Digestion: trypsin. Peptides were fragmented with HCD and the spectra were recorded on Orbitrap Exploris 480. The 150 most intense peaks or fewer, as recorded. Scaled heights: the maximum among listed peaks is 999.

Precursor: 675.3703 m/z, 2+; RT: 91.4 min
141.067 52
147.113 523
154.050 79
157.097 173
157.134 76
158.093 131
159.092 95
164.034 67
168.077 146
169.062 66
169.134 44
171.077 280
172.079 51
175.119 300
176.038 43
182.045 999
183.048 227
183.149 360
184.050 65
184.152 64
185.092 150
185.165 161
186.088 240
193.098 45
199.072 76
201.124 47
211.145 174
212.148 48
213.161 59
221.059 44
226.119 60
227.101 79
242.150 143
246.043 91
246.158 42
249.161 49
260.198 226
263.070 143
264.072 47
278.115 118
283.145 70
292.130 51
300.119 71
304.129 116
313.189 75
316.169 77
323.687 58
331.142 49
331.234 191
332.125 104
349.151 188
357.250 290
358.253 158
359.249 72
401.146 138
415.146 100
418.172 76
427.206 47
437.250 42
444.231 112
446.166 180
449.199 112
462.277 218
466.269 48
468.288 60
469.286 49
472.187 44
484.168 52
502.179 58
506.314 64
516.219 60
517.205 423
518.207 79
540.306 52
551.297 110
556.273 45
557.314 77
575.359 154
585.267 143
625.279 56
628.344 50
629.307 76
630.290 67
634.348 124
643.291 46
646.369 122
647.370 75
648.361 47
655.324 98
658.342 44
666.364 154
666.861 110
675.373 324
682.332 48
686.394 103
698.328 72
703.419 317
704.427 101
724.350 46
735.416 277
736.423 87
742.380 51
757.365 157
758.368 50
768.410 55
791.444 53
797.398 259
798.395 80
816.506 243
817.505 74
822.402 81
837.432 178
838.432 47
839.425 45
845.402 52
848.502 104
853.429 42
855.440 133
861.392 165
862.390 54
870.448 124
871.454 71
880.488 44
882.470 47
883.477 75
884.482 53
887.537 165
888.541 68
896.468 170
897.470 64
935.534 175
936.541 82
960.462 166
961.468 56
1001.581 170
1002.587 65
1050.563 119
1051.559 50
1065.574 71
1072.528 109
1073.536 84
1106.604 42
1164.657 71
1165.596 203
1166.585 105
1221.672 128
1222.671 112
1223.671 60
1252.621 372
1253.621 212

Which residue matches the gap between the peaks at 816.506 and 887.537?
Observed 71.031, residue mass 71.037, matched to alanine (A).

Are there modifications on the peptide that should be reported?
Nope.

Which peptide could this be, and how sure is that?
1. QGYNAIQIMAIK (high)

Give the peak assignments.
y1 147.113
a2 158.093
b2-18 168.077
b2-17 169.062
b2 186.088
y2 260.198
int AIQ 313.189
int IMA 316.169
b3-18 331.142
y3 331.234
b3-17 332.125
b3 349.151
int QIMA 444.231
b4-17 446.166
y4 462.277
b5-18 516.219
b5-17 517.205
b5-17 13C 518.207
y5 575.359
b6-18 629.307
b6-17 630.290
precursor-18^2+ 666.364
precursor-18^2+ 13C 666.861
y6-17 686.394
y6 703.419
y6 13C 704.427
b7-18 757.365
b7-18 13C 758.368
y7 816.506
y7 13C 817.505
b8-18 870.448
b8-18 13C 871.454
y8 887.537
y8 13C 888.541
y9 1001.581
y9 13C 1002.587
b10-18 1072.528
b10-18 13C 1073.536
y10 1164.657
y11 1221.672
y11 13C 1222.671
y11 13C2 1223.671
Probably mixed in: IVSM[Oxidation]HALSPIVYM[Oxidation]NYVR/3 at m/z 675.68, with y1 175.119, b2 213.161, y3 437.250, y4 551.297, b6 655.324, y5 698.328, b7 768.410, b8 855.440, y6 861.392, y7 960.462, b10 1065.574